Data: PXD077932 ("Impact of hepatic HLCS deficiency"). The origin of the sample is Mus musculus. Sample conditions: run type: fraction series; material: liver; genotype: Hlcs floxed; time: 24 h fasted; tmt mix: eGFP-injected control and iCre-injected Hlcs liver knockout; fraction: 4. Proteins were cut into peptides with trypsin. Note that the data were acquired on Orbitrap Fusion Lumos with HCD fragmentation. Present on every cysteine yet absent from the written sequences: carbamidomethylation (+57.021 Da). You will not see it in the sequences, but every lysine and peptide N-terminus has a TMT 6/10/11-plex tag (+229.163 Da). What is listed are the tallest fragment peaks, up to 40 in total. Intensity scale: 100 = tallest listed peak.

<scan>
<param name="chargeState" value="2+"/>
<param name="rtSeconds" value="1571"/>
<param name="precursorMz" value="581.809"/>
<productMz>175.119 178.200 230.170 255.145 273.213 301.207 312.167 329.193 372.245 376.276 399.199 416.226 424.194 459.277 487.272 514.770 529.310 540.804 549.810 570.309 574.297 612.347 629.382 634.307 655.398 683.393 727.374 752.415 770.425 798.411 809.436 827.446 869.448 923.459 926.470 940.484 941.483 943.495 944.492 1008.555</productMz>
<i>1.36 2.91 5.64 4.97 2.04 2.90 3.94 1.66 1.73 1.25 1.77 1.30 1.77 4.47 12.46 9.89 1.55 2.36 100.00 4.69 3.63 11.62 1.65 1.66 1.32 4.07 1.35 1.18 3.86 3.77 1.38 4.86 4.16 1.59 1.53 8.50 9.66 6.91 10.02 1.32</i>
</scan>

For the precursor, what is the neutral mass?
Take the m/z, subtract 1.00728, multiply what remains by 2, and you get 1161.603 Da.

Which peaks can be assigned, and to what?
y1 (175.12), y3 (329.19), y4 (416.23), y5 (529.31), b1 (301.21), b2 (372.25), b3 (487.27), b4 (634.31), y2-NH3 (255.15), y3-NH3 (312.17), y4-NH3 (399.20), y6-CH4SO (612.35), y7-CH4SO (727.37), y8-CH4SO (798.41), b4-CH4SO (570.31), b5-CH4SO (683.39), b6-CH4SO (770.43), b7-CH4SO (827.45), a1 (273.21), a3 (459.28), precursor-CH4SO^2 (549.81), cleaved tag (230.17)

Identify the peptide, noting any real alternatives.
AADM[Oxidation]LSGPR
Confidence in the match: 0.99
Runners-up: none in contention

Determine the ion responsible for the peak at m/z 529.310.
The annotation at m/z 529.310 is y5, which stands for the last 5 residues (LSGPR), charge 1+.

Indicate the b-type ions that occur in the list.
b1, b2, b3 and b4.